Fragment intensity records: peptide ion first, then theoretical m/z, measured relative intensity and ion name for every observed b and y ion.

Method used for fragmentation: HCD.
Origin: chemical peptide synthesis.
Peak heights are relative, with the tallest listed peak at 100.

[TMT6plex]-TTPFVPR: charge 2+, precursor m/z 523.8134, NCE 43
```
[175.119:77] y(1)
[272.172:67] y(2)
[308.184:3] y(5)^2+
[331.218:40] b(1)
[371.240:9] y(3)
[432.266:100] b(2)
[518.309:6] y(4)
[529.318:2] b(3)
[615.361:39] y(5)
[676.387:91] b(4)
[716.409:11] y(6)
[775.455:18] b(5)
```

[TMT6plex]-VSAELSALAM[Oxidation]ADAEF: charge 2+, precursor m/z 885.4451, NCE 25
```
[166.086:5] y(1)
[295.129:5] y(2)
[366.166:4] y(3)
[487.308:4] b(3)
[616.350:13] b(4)
[699.265:11] y(6)
[729.434:33] b(5)
[770.303:9] y(7)
[816.466:25] b(6)
[887.504:69] b(7)
[1000.588:100] b(8)
[1071.625:74] b(9)
[1218.660:31] b(10)
[1289.697:13] b(11)
[1404.724:8] b(12)
[1475.761:11] b(13)
```

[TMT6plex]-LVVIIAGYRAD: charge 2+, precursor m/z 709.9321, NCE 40
```
[343.254:100] b(1)
[361.183:14] y(3)
[442.323:63] b(2)
[541.391:63] b(3)
[607.895:25] b(9)^2+
[643.413:20] b(10)^2+
[654.475:55] b(4)
[765.389:12] y(7)
[767.559:30] b(5)
[838.596:12] b(6)
[878.473:17] y(8)
[895.618:11] b(7)
[977.541:34] y(9)
[1058.681:11] b(8)
[1076.610:36] y(10)
```

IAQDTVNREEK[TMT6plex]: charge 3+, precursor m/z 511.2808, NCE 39
```
[185.128:15] b(2)
[313.187:1] b(3)
[376.276:17] y(1)
[395.735:6] y(4)^2+
[449.741:1] b(8)^2+
[452.756:23] y(5)^2+
[502.290:18] y(6)^2+
[505.318:7] y(2)
[552.814:63] y(7)^2+
[610.328:66] y(8)^2+
[634.361:7] y(3)
[674.357:82] y(9)^2+
[709.875:100] y(10)^2+
```

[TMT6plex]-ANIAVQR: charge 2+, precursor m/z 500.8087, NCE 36
```
[175.119:73] y(1)
[301.207:16] b(1)
[303.178:3] y(2)
[402.246:3] y(3)
[415.250:29] b(2)
[473.283:12] y(4)
[528.334:48] b(3)
[586.367:8] y(5)
[599.371:100] b(4)
[698.440:58] b(5)
[700.410:18] y(6)
[826.498:15] b(6)
```

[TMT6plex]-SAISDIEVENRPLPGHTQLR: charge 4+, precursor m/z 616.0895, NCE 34
```
[175.119:21] y(1)
[317.202:3] b(1)
[327.688:8] y(5)^2+
[388.239:29] b(2)
[404.725:9] y(7)^2+
[416.262:5] y(3)
[430.246:5] y(11)^3+
[501.323:27] b(3)
[506.283:4] y(13)^3+
[517.309:22] y(4)
[549.297:4] y(14)^3+
[588.355:13] b(4)
[644.865:19] y(11)^2+
[654.368:4] y(5)
[703.382:100] b(5)
[709.387:45] y(12)^2+
[711.390:10] y(6)
[722.386:4] b(11)^2+
[758.921:76] y(13)^2+
[808.442:14] y(7)
[816.466:17] b(6)
[823.442:70] y(14)^2+
[827.454:14] b(13)^2+
[879.984:9] y(15)^2+
[904.491:15] b(15)^2+
[937.498:5] y(16)^2+
[945.509:14] b(7)
[973.021:3] b(16)^2+
[981.014:4] y(17)^2+
[1018.579:5] y(9)
```

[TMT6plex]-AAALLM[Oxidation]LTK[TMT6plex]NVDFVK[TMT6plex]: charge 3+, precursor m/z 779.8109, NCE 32
```
[301.207:30] b(1)
[372.244:20] b(2)
[376.276:60] y(1)
[443.282:20] b(3)
[475.344:10] y(2)
[556.366:30] b(4)
[622.413:100] y(3)
[654.408:30] y(7)^2+
[669.450:20] b(5)
[694.441:30] b(9)^2+
[704.932:20] y(8)^2+
[737.440:40] y(4)
[751.462:30] b(10)^2+
[761.474:20] y(9)^2+
[800.997:20] b(11)^2+
[834.992:10] y(10)^2+
[836.508:20] y(5)
[858.510:90] b(12)^2+
[891.534:10] y(11)^2+
[932.044:20] b(13)^2+
[948.076:10] y(12)^2+
[950.551:30] y(6)
[981.579:20] b(14)^2+
[983.594:20] y(13)^2+
[1019.113:20] y(14)^2+
```

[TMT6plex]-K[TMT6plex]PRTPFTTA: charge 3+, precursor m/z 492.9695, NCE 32
```
[191.103:90] y(2)
[292.150:7] y(3)
[294.218:43] b(1)^2+
[420.795:10] b(3)^2+
[471.318:22] b(4)^2+
[519.845:3] b(5)^2+
[536.271:6] y(5)
[587.428:7] b(1)
[593.379:58] b(6)^2+
[643.903:100] b(7)^2+
[694.427:33] b(8)^2+
[890.473:19] y(8)
```

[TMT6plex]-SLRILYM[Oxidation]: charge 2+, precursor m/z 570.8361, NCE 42
```
[166.053:69] y(1)
[317.202:46] b(1)
[329.117:35] y(2)
[350.239:46] b(4)^2+
[406.781:100] b(5)^2+
[430.286:62] b(2)
[488.313:54] b(6)^2+
[586.387:19] b(3)
[812.556:19] b(5)
```

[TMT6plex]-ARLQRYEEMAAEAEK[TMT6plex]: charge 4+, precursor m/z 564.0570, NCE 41
```
[285.522:2] b(5)^3+
[301.207:2] b(1)
[376.276:100] y(1)
[382.891:7] b(7)^3+
[425.905:41] b(8)^3+
[427.780:3] b(5)^2+
[457.308:2] b(2)
[469.585:20] b(9)^3+
[493.264:21] b(10)^3+
[505.318:51] y(2)
[509.311:2] b(6)^2+
[516.943:12] b(11)^3+
[559.958:12] b(12)^3+
[573.833:10] b(7)^2+
[576.355:50] y(3)
[583.637:2] b(13)^3+
[638.354:33] b(8)^2+
[703.874:22] b(9)^2+
[705.398:15] y(4)
[739.393:25] b(10)^2+
[774.911:15] b(11)^2+
[776.435:9] y(5)
[839.433:12] b(12)^2+
```